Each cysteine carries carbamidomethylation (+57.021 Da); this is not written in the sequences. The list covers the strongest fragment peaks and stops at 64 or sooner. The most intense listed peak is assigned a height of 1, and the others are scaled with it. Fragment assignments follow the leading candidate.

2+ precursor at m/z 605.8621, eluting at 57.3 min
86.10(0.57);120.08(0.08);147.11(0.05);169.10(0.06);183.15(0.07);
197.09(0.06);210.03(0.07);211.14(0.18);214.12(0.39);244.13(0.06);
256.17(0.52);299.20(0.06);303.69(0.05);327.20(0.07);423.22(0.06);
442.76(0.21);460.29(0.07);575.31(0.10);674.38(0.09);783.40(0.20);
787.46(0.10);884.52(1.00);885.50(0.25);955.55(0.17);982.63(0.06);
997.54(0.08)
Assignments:
460.29  y4
575.31  y5
674.38  y6
787.46  y7
884.52  y8
442.76  y8²⁺
955.55  y9
256.17  b3
327.20  b4
169.10  internal AP
183.15  internal PL-CO
211.14  internal PL
86.10  immonium L/I
First choice: AALAPLVDAITR
ID confidence: secure, 99%
Share of listed intensity explained: 69%
Backbone bonds with an ion: 6 of 11
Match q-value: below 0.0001

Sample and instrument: The sample analysed here came from Amycolatopsis mediterranei S699. Sample conditions: material: cells. Proteins were subjected to digestion with trypsin. Tandem mass spectra were obtained on Q Exactive.